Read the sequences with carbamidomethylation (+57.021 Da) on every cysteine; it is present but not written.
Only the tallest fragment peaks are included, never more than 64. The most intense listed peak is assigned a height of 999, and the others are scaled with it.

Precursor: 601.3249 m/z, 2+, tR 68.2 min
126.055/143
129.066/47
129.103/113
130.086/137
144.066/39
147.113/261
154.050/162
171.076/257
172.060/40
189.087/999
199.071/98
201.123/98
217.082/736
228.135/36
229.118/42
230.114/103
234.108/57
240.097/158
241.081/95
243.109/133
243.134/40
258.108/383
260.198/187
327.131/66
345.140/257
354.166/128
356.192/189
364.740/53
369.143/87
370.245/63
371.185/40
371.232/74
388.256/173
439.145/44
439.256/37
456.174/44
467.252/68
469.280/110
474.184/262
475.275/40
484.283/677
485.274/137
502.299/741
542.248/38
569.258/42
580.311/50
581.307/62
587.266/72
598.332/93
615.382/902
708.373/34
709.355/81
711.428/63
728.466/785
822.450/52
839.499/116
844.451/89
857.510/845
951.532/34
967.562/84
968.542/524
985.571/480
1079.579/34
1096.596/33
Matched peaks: 147.113 y(1); 260.198 y(2); 388.256 y(3); 502.299 y(4); 615.382 y(5); 728.466 y(6); 364.740 y(6)++; 857.510 y(7); 985.571 y(8); 217.082 b(2); 345.140 b(3); 474.184 b(4); 587.266 b(5); 129.103 y(1)-H2O; 130.086 y(1)-NH3; 370.245 y(3)-H2O; 371.232 y(3)-NH3; 485.274 y(4)-NH3; 839.499 y(7)-H2O; 967.562 y(8)-H2O; 968.542 y(8)-NH3; 484.283 y(8)-H2O++; 1096.596 y(9)-H2O; 199.071 b(2)-H2O; 327.131 b(3)-H2O; 456.174 b(4)-H2O; 569.258 b(5)-H2O; 189.087 a(2); 228.135 internal-LN; 230.114 internal-EQ-CO; 240.097 internal-EQ-H2O; 243.109 internal-NQ; 243.134 internal-EL; 258.108 internal-EQ; 356.192 internal-LNQ; 469.280 internal-LLNQ
Suggested sequence: SEQELLNQLK (very strong)
Modifications: none | Formula: C51H88N14O19 | Precursor mass error: +0.2 ppm | Intensity explained: 83% | Bonds covered: 8 of 9 | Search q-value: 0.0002 | Protein match: Vitellogenin (RvY_01073-1, A0A1D1UL42) | Organism: Ramazzottius varieornatus | Order taken from the database: S1-E2

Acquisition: Species listed for the study: Ramazzottius varieornatus and Hypsibius exemplaris. Sample details: material: storage cells; treatment: starved 48 h. Protein digestion was performed with trypsin. Recorded with HCD fragmentation (instrument: Orbitrap Exploris 480).